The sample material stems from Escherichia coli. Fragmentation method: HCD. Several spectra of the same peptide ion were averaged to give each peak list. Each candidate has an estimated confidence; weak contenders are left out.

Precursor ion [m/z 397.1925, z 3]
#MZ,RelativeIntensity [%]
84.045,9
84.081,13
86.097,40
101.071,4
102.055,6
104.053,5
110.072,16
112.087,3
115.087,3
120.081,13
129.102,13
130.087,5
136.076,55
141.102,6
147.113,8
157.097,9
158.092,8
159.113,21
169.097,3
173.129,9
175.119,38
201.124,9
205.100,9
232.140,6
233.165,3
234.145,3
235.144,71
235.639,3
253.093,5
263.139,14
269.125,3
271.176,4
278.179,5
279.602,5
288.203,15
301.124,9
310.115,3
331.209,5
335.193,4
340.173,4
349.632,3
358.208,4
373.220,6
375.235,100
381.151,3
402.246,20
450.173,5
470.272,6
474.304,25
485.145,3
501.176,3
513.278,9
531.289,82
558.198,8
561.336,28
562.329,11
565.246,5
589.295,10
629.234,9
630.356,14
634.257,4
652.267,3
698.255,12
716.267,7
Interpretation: TM[Oxidation]HDGASVSLR
Estimated confidence: firm
Close rivals: none
Modified residues: oxidation on M2
Formula: C47H80N16O18S
Cleavages seen: 7 of 10
Protein's organism: Escherichia coli
Stretches of unproven order: T1-D4
Annotated peaks: 86.097: imm L/I, 104.053: imm M, 110.072: imm H, 112.087: imm R-NH3, 158.092: y1-NH3, 175.119: y1, 271.176: y2-NH3, 279.602: b5^2, 288.203: y2, 310.115: int(HDG), 349.632: b7-H2O^2, 358.208: y3-NH3, 375.235: y3, 381.151: int(HDGA), 474.304: y4, 501.176: b4, 558.198: b5, 561.336: y5, 562.329: y5 isotope, 629.234: b6, 652.267: b7-CH4SO, 698.255: b7-H2O, 716.267: b7